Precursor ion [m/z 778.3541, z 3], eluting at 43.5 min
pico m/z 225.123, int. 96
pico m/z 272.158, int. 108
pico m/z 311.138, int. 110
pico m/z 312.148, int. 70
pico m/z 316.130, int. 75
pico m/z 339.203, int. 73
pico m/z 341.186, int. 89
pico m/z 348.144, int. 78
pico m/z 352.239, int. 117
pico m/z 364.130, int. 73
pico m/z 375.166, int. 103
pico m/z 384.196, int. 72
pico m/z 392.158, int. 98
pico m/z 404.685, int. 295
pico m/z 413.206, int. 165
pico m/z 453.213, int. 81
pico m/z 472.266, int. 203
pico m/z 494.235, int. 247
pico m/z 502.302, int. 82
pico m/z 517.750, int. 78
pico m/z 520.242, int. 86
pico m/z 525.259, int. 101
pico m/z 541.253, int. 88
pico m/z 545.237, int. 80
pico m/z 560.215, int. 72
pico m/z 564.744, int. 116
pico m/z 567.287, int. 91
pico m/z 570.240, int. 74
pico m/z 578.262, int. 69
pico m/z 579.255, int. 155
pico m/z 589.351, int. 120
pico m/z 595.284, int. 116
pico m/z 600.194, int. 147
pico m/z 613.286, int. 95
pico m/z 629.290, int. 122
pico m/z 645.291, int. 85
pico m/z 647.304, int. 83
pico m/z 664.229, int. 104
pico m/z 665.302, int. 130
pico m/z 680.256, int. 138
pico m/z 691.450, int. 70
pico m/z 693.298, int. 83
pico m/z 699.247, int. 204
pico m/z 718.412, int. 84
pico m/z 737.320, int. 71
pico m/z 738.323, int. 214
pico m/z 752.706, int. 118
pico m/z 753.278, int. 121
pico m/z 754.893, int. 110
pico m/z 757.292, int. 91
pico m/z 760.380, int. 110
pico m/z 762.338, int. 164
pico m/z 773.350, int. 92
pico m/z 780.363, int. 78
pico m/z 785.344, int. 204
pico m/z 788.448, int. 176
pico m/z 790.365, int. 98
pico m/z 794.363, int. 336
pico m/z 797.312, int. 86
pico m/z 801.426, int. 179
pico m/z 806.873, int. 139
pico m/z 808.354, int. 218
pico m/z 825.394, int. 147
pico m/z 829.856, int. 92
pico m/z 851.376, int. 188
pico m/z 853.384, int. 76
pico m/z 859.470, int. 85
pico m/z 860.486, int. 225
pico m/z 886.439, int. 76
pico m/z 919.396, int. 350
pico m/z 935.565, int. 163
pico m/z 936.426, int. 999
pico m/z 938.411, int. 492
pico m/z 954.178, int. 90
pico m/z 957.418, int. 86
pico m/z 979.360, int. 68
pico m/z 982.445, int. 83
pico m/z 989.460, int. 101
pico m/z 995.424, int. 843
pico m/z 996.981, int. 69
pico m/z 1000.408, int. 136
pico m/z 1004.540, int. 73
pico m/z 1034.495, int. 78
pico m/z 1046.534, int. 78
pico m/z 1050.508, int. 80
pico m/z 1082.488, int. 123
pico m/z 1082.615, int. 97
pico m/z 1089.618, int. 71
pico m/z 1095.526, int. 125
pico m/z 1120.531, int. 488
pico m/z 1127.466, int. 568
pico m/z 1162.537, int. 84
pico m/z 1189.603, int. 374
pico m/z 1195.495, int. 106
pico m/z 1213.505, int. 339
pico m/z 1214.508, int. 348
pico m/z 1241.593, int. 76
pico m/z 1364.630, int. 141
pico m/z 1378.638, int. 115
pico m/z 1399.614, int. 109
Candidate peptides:
1. NPYFTNAQIASMGSGTNWMDK	99%
Formula: C101H149N27O33S2
Monoisotopic mass: 2332.0253 Da
From protein: TonB-linked outer membrane protein, SusC/RagA family (SAMN05444388_10926, A0A1M5RVJ0)
Precursor neutral mass: 2332.040 Da
Residues whose order the peaks leave open: N1-Y3, F4-N6, I9-A10, S11-M12, W18-K21
Annotation: 272.158 internal IAS | 375.166 b3 | 579.255 y4 | 693.298 y5 | 737.320 b6 | 780.363 a7 | 790.365 b7-H2O | 794.363 y6 | 808.354 b7 | 851.376 y7 | 919.396 b8-NH3 | 936.426 b8 | 938.411 y8 | 995.424 y9 | 1120.531 b10 | 1195.495 y11-H2O | 1213.505 y11 | 1214.508 y11 isotope

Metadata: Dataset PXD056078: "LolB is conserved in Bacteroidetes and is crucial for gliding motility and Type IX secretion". Derived from Flavobacterium johnsoniae. Protein cleavage by trypsin. The mass spectrometer was timsTOF Pro.